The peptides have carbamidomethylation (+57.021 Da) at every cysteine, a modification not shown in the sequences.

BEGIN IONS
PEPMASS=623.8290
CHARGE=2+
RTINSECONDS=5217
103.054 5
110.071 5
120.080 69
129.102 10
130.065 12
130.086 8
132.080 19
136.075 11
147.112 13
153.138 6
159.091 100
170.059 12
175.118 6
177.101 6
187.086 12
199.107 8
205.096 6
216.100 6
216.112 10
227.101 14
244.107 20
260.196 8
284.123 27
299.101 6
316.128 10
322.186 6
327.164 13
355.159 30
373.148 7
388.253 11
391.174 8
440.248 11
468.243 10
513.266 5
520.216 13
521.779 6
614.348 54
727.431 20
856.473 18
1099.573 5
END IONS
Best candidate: FGWEIPEGAIK, 99%
Modified residues: none | Elemental formula: C60H87N13O16 | Calculated mass: 1245.6394 Da | Intensity explained: 81% | Observed mass: 1245.643 Da | Residues the ladder does not order: P6-E7, G8-A9
Explained peaks:
159.091	W immonium
120.080	F immonium
614.348	y6+
355.159	int PEGA
284.123	int PEG
727.431	y7+
244.107	int GW
856.473	y8+
227.101	int PE
147.112	y1+
520.216	b4+
187.086	b2-H2O+
388.253	y4+
316.128	int WE
216.112	int GW-CO
129.102	y1-H2O+
468.243	int PEGAI
130.086	y1-NH3+
391.174	b3+
199.107	int PE-CO
260.196	y2+
373.148	int GWE
521.779	y9++
177.101	a2+
205.096	b2+
1099.573	y10+
513.266	y9-NH3++

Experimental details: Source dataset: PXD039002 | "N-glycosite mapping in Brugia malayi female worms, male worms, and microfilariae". Species sampled: Brugia malayi. Sample details: material: microfilariae; time: microfilariae; treatment: PNGase F deglycosylation in 18O water; extract: total tryptic peptides (no enrichment). For digestion, trypsin was used. Peptides were fragmented with HCD and the spectra were recorded on Q Exactive.